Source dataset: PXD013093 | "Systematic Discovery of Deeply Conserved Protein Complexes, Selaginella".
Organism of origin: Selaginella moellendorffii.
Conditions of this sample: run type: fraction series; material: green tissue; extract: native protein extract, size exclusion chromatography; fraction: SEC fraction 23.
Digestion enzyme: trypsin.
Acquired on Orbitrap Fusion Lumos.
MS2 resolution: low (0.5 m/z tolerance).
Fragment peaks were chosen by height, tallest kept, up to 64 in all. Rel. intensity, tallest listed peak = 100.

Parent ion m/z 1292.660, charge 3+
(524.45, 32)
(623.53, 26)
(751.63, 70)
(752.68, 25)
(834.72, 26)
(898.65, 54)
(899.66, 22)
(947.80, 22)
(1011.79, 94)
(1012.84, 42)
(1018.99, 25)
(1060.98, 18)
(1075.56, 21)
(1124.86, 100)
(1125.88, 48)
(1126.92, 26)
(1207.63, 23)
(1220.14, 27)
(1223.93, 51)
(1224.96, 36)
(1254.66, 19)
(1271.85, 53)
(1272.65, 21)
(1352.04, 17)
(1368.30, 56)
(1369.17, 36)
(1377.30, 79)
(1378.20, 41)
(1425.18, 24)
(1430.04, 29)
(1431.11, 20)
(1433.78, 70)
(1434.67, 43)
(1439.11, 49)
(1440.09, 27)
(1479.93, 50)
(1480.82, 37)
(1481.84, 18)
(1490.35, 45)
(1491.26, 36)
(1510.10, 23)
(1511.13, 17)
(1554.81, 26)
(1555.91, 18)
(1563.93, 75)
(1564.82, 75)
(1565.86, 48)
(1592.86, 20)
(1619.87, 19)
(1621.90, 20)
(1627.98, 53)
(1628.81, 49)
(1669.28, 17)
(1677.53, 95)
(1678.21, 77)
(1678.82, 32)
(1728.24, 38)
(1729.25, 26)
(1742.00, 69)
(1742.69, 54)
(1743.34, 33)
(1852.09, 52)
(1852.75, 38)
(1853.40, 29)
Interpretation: EGGLDYLGNPSLVHAQSILAIW[+31.9898]ASQVILM[+15.9949]GAVEGYR 35%
Interpreted peaks:
m/z 524.45: y4
m/z 623.53: y5
m/z 751.63: y7
m/z 752.68: y7 13C
m/z 898.65: y8
m/z 899.66: y8 13C
m/z 1011.79: y9
m/z 1012.84: y9 13C
m/z 1018.99: b20(2+)
m/z 1060.98: y19-18(2+)
m/z 1075.56: b21(2+)
m/z 1124.86: y10
m/z 1125.88: y10 13C
m/z 1223.93: y11
m/z 1224.96: y11 13C
m/z 1352.04: y12
m/z 1439.11: y13
m/z 1440.09: y13 13C
m/z 1510.10: y14
m/z 1511.13: y14 13C
m/z 1728.24: y15
m/z 1729.25: y15 13C